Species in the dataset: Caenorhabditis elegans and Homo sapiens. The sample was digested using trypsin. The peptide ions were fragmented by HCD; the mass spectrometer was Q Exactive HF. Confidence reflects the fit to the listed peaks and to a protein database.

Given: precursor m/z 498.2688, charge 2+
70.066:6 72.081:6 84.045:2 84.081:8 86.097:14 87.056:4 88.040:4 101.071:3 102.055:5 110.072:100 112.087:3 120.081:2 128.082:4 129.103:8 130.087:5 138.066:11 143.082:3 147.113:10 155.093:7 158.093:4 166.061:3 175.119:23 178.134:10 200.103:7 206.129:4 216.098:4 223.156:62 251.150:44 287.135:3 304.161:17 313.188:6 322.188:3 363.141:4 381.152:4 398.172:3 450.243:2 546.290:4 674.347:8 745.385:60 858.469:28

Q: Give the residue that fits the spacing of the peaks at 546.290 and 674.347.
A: A residue mass of 128.059, that of glutamine (Q), matches the observed gap of 128.057.

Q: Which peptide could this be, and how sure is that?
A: HLAQIEER (99%)

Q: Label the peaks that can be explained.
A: imm. E-H2O (84.045); imm. L/I (86.097); imm. Q (101.071); imm. E (102.055); imm. H (110.072); imm. R-NH3 (112.087); y1-NH3 (158.093); y1 (175.119); AQ internal (200.103); a2 (223.156); b2 (251.150); y2-NH3 (287.135); y2 (304.161); LAQ internal (313.188); b3 (322.188); b4 (450.243); y4 (546.290); y5 (674.347); y6 (745.385); y7 (858.469)

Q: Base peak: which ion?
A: m/z 110.072 is identified as imm. H, representing the immonium ion of histidine.

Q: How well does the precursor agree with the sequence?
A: Error +3.5 ppm vs. calculated m/z 498.2671.

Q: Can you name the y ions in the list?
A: y1, y2, y4, y5, y6 and y7.

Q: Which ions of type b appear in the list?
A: b2, b3 and b4.